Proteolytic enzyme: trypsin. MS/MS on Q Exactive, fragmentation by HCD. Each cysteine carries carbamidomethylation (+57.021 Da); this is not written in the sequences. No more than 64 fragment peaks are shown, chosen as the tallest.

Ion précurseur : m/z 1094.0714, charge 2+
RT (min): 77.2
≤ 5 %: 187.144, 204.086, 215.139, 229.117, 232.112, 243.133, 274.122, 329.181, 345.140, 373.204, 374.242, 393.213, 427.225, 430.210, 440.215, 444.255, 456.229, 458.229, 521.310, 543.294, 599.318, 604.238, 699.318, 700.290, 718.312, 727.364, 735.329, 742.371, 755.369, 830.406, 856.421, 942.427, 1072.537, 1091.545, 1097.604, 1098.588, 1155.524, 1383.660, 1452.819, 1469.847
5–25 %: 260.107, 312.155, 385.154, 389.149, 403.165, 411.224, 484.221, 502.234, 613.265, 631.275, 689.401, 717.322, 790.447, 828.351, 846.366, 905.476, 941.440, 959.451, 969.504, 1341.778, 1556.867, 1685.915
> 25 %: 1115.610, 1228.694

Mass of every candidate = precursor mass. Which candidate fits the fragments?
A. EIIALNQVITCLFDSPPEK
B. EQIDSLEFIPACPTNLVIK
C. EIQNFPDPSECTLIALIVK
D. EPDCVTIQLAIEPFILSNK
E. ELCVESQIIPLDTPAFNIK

Choice E (ELCVESQIIPLDTPAFNIK). Number of matched b and y ions: 2 for A, 0 for B, 2 for C, 0 for D and 19 for E.

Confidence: secure, 99%
Annotated peaks: {"1115.61": "y_10", "1228.69": "y_11", "689.40": "y_6", "403.17": "b_3", "385.15": "b_3-H2O", "790.45": "y_7", "959.45": "b_8", "1341.78": "y_12", "389.15": "int(CVE)", "1556.87": "y_14", "846.37": "b_7", "484.22": "b_4-H2O", "502.23": "b_4", "613.27": "b_5-H2O", "631.28": "b_5", "941.44": "b_8-H2O", "1685.92": "y_15", "905.48": "y_8", "828.35": "b_7-H2O", "260.11": "int(CV)", "374.24": "y_3", "521.31": "y_4", "700.29": "b_6-H2O", "718.31": "b_6", "1072.54": "b_9", "232.11": "int(CV-CO)", "1098.59": "y_10-NH3", "543.29": "int(PAFNI)", "458.23": "int(ESQI)", "1097.60": "y_10-H2O", "215.14": "a_2", "942.43": "b_8-NH3", "1452.82": "y_13-NH3", "329.18": "int(SQI)", "430.21": "int(PAFN)", "345.14": "int(ESQ)", "243.13": "b_2", "229.12": "int(VE)", "274.12": "int(LC)", "1469.85": "y_13"}